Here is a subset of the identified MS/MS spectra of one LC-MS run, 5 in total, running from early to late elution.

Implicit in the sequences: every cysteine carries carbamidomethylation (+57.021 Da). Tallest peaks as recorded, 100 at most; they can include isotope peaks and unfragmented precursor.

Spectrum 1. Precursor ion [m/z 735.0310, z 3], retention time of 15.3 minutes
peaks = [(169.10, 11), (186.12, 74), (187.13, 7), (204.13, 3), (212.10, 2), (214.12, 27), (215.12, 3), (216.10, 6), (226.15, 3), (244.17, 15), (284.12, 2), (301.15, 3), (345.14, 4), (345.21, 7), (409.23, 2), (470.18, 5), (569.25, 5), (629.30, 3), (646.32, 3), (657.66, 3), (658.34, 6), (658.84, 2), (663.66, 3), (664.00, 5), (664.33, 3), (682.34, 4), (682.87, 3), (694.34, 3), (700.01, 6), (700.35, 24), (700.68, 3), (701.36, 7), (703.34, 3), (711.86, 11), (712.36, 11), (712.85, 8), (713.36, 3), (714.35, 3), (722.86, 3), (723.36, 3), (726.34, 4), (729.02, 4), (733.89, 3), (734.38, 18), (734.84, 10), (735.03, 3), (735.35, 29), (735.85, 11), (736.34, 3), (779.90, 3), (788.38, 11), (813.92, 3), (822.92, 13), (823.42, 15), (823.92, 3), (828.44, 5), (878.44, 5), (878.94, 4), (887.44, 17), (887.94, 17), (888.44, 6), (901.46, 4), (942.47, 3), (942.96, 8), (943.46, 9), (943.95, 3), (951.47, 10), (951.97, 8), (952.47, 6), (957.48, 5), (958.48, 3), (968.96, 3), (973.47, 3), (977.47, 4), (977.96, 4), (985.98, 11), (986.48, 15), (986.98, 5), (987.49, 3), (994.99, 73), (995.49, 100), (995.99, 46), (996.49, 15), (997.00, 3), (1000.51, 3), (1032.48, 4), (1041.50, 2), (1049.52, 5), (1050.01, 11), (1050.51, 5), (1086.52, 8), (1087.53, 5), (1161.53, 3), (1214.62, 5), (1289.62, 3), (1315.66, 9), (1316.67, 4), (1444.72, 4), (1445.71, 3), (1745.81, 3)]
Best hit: NVSQESLETKEEKPEETPK with an M+1 precursor (fairly confident, 90%)
Calculated mass: 2201.0699 Da | From protein: Telomere-associated protein RIF1 (RIF1, Q5UIP0) | Protein positions: 1871-1889 | Taxon: Homo sapiens
Marked peaks:
995.49: y17²⁺ 13C
186.12: a2
994.99: y17²⁺
995.99: y17²⁺ 13C2
214.12: b2
700.35: y6
887.94: y15²⁺ 13C
887.44: y15²⁺
823.42: y14²⁺ 13C
244.17: y2
996.49: y17²⁺ 13C3
986.48: y17-NH3²⁺
822.92: y14²⁺
985.98: y17-H2O²⁺
951.47: y16²⁺
1315.66: y11
943.46: y16-NH3²⁺ 13C
951.97: y16²⁺ 13C
942.96: y16-NH3²⁺
1086.52: y9
345.21: y3
701.36: y6 13C
187.13: a2 13C
952.47: y16²⁺ 13C2
658.34: y11²⁺
888.44: y15²⁺ 13C2
216.10: internal-SQ
878.44: y15-H2O²⁺
957.48: y8
664.00: y17³⁺ 13C
828.44: y7
1214.62: y10
1087.53: y9 13C
1444.72: y12
878.94: y15-H2O²⁺ 13C
345.14: internal-SQE
1316.67: y11 13C
682.34: y6-H2O
729.02: prec-NH3³⁺
942.47: y16-H2O²⁺
823.92: y14²⁺ 13C2
958.48: y8 13C
226.15: y2-H2O
664.33: y17³⁺ 13C2
215.12: b2 13C
663.66: y17³⁺
301.15: b3
714.35: y12-NH3²⁺
722.86: y12²⁺
813.92: y14-H2O²⁺
1445.71: y12 13C
284.12: b3-NH3
658.84: y11²⁺ 13C

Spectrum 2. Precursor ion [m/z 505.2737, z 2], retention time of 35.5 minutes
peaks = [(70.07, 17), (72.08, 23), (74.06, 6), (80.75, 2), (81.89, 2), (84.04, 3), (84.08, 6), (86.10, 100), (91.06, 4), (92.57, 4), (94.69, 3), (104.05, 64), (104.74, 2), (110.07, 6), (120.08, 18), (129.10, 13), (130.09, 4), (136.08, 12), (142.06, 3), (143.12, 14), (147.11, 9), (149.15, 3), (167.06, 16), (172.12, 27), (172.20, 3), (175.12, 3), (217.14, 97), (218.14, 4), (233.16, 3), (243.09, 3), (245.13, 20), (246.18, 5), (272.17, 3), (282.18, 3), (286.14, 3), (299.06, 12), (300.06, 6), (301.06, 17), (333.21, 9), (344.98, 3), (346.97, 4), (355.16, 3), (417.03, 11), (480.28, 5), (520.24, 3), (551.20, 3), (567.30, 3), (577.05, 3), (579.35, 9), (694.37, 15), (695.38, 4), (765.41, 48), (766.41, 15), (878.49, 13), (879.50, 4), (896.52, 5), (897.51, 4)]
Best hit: MLADVFSVK (confident, 99%)
Calculated mass: 1008.5314 Da | From protein: Translin-associated protein X (TSNAX, Q99598) | Protein positions: 271-279 | Taxon: Homo sapiens
Marked peaks:
86.10: imm L/I
217.14: a2
104.05: imm M
765.41: y7
72.08: imm V
245.13: b2
120.08: imm F
766.41: y7 13C
694.37: y6
878.49: y8
129.10: y1-H2O
147.11: y1
579.35: y5
333.21: y3
84.08: imm K-NH3
480.28: y4
246.18: y2
695.38: y6 13C
879.50: y8 13C
130.09: y1-NH3
218.14: a2 13C
286.14: internal-ADV

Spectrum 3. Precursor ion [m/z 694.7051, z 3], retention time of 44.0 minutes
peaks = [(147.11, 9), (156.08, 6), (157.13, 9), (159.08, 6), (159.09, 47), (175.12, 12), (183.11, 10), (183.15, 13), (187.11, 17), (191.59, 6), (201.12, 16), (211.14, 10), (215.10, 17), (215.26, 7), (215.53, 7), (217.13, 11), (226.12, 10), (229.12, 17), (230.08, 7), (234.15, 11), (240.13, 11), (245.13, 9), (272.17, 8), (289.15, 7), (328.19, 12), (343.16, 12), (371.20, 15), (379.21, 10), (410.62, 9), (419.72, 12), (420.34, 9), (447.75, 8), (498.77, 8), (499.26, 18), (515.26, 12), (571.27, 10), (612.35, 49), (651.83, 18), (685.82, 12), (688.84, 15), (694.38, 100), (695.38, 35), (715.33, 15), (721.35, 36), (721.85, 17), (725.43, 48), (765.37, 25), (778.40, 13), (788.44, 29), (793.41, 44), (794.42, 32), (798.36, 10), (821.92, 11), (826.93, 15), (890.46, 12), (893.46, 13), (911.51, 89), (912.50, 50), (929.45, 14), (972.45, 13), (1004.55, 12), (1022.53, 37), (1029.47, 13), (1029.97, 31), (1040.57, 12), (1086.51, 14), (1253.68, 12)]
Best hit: EKDNIDITLQWLIQHSK with an M+1 precursor (fairly confident, 90%)
Calculated mass: 2080.0953 Da
Marked peaks:
911.51: y7
912.50: y15²⁺
612.35: y5
725.43: y6
159.09: imm W
1022.53: y8-NH3
499.26: y4
229.12: internal-ID
201.12: internal-ID-CO
371.20: y3
715.33: b6
929.45: b8
343.16: internal-DNI
1253.68: y10
240.13: b2-H2O
234.15: y2
379.21: internal-IQH
147.11: y1
447.75: y7-NH3²⁺
230.08: internal-DN

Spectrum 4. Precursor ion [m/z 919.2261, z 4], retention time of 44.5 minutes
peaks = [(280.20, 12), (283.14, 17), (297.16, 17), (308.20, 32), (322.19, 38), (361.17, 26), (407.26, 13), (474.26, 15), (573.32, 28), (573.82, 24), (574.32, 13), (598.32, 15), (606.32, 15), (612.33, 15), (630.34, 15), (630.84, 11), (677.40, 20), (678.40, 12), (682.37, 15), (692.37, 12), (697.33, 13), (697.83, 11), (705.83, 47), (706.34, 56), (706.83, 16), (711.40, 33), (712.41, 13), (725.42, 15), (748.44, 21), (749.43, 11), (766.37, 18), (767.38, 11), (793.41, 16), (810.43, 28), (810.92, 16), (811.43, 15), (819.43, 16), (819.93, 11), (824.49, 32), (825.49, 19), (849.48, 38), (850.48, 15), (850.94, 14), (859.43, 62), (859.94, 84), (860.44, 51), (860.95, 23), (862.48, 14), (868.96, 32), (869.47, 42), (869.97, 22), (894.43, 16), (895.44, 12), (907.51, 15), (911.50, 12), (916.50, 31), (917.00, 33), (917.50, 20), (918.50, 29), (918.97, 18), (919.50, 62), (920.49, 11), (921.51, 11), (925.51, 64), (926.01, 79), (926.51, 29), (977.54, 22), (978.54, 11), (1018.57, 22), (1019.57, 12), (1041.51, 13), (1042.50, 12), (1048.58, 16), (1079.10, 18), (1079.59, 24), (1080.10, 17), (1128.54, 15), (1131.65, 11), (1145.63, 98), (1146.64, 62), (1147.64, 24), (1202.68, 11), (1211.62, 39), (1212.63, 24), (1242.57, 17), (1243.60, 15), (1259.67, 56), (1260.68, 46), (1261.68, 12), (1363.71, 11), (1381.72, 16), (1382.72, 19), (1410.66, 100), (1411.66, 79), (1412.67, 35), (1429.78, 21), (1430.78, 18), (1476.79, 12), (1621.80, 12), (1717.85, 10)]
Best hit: [Carbamyl]-M[Oxidation]PIEIEQKPAQFATTVLPPIPANSFQLESDFR (fairly confident, 90%)
Calculated mass: 3672.8498 Da | From protein: RNA polymerase II-associated protein 3 (RPAP3, Q9H6T3) | Protein positions: 526-557 | Taxon: Homo sapiens
Marked peaks:
1410.66: y12
859.94: y15²⁺ 13C
1411.66: y12 13C
925.51: y25³⁺
859.43: y15²⁺
706.34: y12²⁺ 13C
860.44: y15²⁺ 13C2
705.83: y12²⁺
322.19: y2
1412.67: y12 13C2
308.20: internal-LPP
860.95: y15²⁺ 13C3
766.37: y6
297.16: internal-PAQ
1242.57: y10
283.14: internal-PAN
706.83: y12²⁺ 13C2
894.43: y7
810.92: y14²⁺
1381.72: b25-H2O²⁺
1128.54: y9
811.43: y14²⁺ 13C
1041.51: y8
697.33: y12-NH3²⁺
407.26: internal-VLPP
895.44: y7 13C
1042.50: y8 13C
697.83: y12-NH3²⁺ 13C
1717.85: y15

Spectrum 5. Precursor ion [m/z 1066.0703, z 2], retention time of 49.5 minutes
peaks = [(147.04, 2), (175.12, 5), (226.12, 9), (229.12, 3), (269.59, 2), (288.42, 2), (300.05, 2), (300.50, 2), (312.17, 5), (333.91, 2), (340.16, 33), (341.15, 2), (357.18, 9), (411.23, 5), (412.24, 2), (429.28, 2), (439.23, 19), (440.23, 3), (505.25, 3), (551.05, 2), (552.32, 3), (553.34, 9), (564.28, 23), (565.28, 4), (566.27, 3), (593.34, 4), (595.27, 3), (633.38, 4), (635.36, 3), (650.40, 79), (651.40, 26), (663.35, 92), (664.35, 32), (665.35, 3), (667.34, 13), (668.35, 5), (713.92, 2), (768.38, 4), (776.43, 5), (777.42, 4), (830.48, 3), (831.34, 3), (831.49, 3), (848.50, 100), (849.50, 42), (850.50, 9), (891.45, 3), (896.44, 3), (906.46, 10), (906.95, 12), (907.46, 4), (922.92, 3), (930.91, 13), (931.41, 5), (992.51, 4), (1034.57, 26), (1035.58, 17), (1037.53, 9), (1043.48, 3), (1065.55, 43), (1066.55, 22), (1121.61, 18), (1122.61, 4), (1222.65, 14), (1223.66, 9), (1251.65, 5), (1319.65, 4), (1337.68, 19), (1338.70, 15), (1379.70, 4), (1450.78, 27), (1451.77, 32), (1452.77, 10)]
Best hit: QLPQNVLDTSWPTPPPALR with an M+1 precursor (fairly confident, 85%)
Calculated mass: 2129.1269 Da | From protein: Unconventional myosin-Ic (MYO1C, O00159) | Protein positions: 823-841 | Taxon: Homo sapiens
Marked peaks:
848.50: y8
663.35: b6-NH3
650.40: y6
849.50: y8 13C
340.16: internal-PQN
664.35: b6-NH3 13C
1450.78: y13
1034.57: y9
651.40: y6 13C
564.28: b5-NH3
1337.68: y12
439.23: internal-PQNV
1121.61: y10
1035.58: y9 13C
1222.65: y11
667.34: internal-PQNVLD
226.12: internal-PQ
1223.66: y11 13C
850.50: y8 13C2
553.34: y5
776.43: b7-NH3
175.12: y1
668.35: internal-PQNVLD 13C
1122.61: y10 13C
633.38: y6-NH3
992.51: b9-NH3
1379.70: b12
565.28: b5-NH3 13C
891.45: b8-NH3
552.32: internal-PQNVL
831.49: y8-H2O 13C
229.12: internal-LD
665.35: b6-NH3 13C2
440.23: internal-PQNV 13C
830.48: y8-H2O

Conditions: Organism of origin: Homo sapiens. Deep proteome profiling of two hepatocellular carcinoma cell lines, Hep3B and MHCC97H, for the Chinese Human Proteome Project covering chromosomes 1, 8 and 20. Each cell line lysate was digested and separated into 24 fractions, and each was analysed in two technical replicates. Conditions of this sample: run type: fraction series; strain: MHCC97H; material: cells; health: hepatocellular carcinoma; method: Q Exactive, data-dependent LC-MS/MS; fraction: fraction 14. Dissociation method: HCD.